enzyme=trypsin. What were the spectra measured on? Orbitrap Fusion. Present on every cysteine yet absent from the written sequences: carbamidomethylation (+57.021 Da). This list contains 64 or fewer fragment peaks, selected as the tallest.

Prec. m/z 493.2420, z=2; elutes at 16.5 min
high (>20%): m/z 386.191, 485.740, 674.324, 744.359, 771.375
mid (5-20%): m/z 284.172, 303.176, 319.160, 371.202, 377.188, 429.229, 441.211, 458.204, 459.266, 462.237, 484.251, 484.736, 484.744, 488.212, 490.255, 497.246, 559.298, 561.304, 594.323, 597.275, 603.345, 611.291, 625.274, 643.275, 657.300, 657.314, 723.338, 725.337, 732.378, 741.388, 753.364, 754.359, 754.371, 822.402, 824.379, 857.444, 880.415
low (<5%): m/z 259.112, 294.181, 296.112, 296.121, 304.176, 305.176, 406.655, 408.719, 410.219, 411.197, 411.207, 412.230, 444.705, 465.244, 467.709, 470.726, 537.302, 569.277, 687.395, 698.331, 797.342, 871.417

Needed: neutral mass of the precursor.
984.469 Da; that is (m/z − 1.00728) times 2.

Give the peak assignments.
284.17,y2
412.23,y3
559.30,y4
674.32,y5
771.38,y6
386.19,y6(2+)
657.30,y5-NH3
753.36,y6-H2O
754.36,y6-NH3
377.19,y6-H2O(2+)
488.21,int. PDFQ
625.27,int. PDFQH

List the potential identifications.
1. DVPDFQHK, 99%

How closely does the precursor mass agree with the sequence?
With a calculated m/z of 493.2405, the error comes to +3.0 ppm.

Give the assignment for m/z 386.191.
m/z: 386.191 | Ion: y6(2+) | Description: the last 6 residues (PDFQHK), charge 2+

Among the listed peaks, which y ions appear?
y2, y3, y4, y5 and y6.